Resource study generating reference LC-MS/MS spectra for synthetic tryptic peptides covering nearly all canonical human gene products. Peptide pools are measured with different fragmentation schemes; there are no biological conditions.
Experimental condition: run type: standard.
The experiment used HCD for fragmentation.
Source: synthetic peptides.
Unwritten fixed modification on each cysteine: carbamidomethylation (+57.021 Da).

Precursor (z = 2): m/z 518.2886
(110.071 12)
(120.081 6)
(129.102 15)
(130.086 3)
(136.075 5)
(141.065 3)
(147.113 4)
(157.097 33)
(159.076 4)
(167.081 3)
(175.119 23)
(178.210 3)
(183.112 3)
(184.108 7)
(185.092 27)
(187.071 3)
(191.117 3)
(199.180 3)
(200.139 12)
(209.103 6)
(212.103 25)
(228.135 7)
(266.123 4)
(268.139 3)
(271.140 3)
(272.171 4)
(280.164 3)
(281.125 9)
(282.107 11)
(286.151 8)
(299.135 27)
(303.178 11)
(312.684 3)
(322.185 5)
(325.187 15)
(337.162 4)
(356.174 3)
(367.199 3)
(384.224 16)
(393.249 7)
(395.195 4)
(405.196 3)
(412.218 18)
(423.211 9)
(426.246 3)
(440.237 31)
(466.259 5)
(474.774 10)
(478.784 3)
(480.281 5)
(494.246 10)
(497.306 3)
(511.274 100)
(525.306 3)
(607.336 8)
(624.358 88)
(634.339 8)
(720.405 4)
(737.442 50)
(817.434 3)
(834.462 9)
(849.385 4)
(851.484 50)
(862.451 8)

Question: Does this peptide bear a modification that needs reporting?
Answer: No.

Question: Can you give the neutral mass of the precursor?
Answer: That works out to 1034.563 Da: (m/z − 1.00728) × 2.

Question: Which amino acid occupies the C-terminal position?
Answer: Arginine [R].

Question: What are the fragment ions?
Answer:
- 175.119: y1
- 303.178: y2
- 440.237: y3
- 511.274: y4
- 624.358: y5
- 312.684: y5++
- 737.442: y6
- 851.484: y7
- 426.246: y7++
- 474.774: y8++
- 185.092: b2
- 299.135: b3
- 412.218: b4
- 525.306: b5
- 367.199: b7++
- 286.151: y2-NH3
- 423.211: y3-NH3
- 494.246: y4-NH3
- 607.336: y5-NH3
- 834.462: y7-NH3
- 466.259: y8-NH3++
- 167.081: b2-H2O
- 281.125: b3-H2O
- 282.107: b3-NH3
- 395.195: b4-NH3
- 157.097: a2
- 271.140: a3
- 384.224: a4
- 497.306: a5
- 184.108: int. PN-CO
- 200.139: int. NL-CO
- 209.103: int. AH
- 212.103: int. PN
- 228.135: int. NL
- 266.123: int. HQ
- 325.187: int. PNL
- 337.162: int. AHQ
- 110.071: imm. H

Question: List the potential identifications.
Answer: SPNLIAHQR (firm, 99%)

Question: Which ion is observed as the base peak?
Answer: m/z 511.274 corresponds to y4, i.e. the last 4 residues (AHQR), charge 1+.

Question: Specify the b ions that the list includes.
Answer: b2, b3, b4, b5 and b7.

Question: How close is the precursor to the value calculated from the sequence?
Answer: The expected m/z is 518.2883, making the error +0.5 ppm.